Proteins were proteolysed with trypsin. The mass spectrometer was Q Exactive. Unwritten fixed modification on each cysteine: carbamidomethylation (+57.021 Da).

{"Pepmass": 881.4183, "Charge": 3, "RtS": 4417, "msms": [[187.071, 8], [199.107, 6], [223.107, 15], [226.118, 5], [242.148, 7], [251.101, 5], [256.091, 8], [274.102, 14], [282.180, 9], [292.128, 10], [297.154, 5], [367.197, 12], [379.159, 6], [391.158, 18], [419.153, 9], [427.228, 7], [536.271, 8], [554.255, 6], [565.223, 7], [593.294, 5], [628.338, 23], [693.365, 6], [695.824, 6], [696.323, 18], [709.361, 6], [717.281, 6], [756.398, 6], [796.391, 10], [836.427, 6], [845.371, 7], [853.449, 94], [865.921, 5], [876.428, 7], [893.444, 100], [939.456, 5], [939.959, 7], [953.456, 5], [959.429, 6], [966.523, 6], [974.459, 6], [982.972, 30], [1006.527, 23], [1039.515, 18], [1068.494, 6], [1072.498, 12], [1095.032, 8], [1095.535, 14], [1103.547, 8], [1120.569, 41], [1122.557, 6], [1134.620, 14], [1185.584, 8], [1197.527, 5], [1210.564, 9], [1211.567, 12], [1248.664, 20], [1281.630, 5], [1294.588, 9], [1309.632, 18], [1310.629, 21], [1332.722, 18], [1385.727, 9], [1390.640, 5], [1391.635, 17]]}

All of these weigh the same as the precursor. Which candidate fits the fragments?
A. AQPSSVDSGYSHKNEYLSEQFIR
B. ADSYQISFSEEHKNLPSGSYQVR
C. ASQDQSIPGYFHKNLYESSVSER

Candidate B: ADSYQISFSEEHKNLPSGSYQVR. Matching the b and y ions to the spectrum gives 1 for A, 16 for B and 0 for C.

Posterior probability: 99%
Ions assigned: 187.071 = b2; 223.107 = SY-CO internal; 251.101 = SY internal; 256.091 = b3-H2O; 274.102 = b3; 292.128 = YQ internal; 379.159 = SYQ internal; 419.153 = b4-H2O; 565.223 = b5; 693.365 = y12²⁺; 709.361 = y6; 796.391 = y7; 865.921 = y15²⁺; 893.444 = y8; 939.456 = y16²⁺; 939.959 = y16²⁺ M+1; 974.459 = y17-NH3²⁺; 982.972 = y17²⁺; 1006.527 = y9; 1039.515 = y18²⁺; 1095.032 = y19-NH3²⁺; 1095.535 = y19-NH3²⁺ M+1; 1103.547 = y19²⁺; 1120.569 = y10; 1248.664 = y11; 1385.727 = y12
Looks chimeric with: LQDGDKPAGEAGAVPTPAIPGAPAQANK, 3+, precursor 881.12. Ions: 242.148 = b2; 628.338 = y6; 756.398 = y8; 853.449 = y9; 1134.620 = y12; 1210.564 = b13; 1309.632 = b14; 1332.722 = y14